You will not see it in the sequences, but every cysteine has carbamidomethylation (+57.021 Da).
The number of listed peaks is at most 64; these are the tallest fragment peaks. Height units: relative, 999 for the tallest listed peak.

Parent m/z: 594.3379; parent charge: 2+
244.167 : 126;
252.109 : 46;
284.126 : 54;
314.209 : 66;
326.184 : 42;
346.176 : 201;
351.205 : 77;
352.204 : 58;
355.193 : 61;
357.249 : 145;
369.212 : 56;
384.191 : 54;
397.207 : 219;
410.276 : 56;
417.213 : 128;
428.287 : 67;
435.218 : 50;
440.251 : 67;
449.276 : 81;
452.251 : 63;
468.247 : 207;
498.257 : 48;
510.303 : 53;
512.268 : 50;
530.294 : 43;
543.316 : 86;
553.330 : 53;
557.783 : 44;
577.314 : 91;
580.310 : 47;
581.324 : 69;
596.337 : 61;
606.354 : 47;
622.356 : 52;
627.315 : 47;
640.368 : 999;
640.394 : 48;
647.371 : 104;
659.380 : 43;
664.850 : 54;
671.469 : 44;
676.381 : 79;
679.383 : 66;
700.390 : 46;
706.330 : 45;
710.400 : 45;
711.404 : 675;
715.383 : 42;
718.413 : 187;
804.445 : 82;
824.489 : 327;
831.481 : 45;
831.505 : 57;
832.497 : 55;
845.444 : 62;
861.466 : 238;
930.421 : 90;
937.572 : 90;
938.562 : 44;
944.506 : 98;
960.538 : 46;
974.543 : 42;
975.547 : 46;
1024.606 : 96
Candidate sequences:
* YSILAPN[Deamidated]AIPK: 0.99
Monoisotopic mass: 1186.6598 Da; Precursor mass error: +1.2 ppm; Matched intensity: 51%; Backbone bonds with an ion: 9 of 10
Annotated peaks: 244.167 [y2], 284.126 [int APN[Deamidated]], 314.209 [int SIL], 346.176 [b3-H2O], 357.249 [y3], 397.207 [int LAPN[Deamidated]], 410.276 [y4-H2O], 428.287 [y4], 530.294 [b5-H2O], 543.316 [y5], 640.368 [y6], 711.404 [y7], 824.489 [y8], 937.572 [y9], 944.506 [b9], 1024.606 [y10]

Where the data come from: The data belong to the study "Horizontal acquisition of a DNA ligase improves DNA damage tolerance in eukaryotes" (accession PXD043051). Biological source: Adineta vaga. Sample conditions: material: whole animal soluble protein extract. Peptides were produced with trypsin as the protease. The data come from timsTOF Pro.